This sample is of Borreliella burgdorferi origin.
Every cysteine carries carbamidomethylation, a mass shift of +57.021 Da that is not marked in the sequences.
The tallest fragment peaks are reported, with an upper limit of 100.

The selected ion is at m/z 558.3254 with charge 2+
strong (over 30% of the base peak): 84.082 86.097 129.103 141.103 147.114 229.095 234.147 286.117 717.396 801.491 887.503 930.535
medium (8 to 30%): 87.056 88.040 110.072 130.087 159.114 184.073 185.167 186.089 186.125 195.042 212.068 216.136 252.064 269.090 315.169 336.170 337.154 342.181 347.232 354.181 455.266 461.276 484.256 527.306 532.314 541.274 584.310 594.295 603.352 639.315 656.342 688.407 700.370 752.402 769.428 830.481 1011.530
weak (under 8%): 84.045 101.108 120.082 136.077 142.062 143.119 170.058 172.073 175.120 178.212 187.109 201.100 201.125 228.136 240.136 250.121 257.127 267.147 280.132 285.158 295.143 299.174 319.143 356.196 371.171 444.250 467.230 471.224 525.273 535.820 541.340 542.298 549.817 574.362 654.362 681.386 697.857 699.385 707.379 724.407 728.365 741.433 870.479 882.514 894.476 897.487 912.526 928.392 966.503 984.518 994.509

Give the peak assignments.
y1 = 147.114, y2 = 234.147, y3 = 347.232, b5 = 656.342, b6 = 769.428, b7 = 882.514, y1-H2O = 129.103, y1-NH3 = 130.087, y2-H2O = 216.136, b5-NH3 = 639.315, b6-NH3 = 752.402, a6 = 741.433, precursor-NH3++ = 549.817, immonium E-H2O = 84.045, immonium K-NH3 = 84.082, immonium L/I = 86.097, immonium K = 101.108

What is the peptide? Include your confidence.
[+42.0106]-RARETILSK - 0.90

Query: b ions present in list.
b5, b6 and b7.

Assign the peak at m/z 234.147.
Peak m/z 234.147 -> y2: the last 2 residues (SK), charge 1+.

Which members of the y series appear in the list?
y1, y2 and y3.

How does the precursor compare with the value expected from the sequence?
The computed m/z is 558.3302; the error is therefore -8.6 ppm.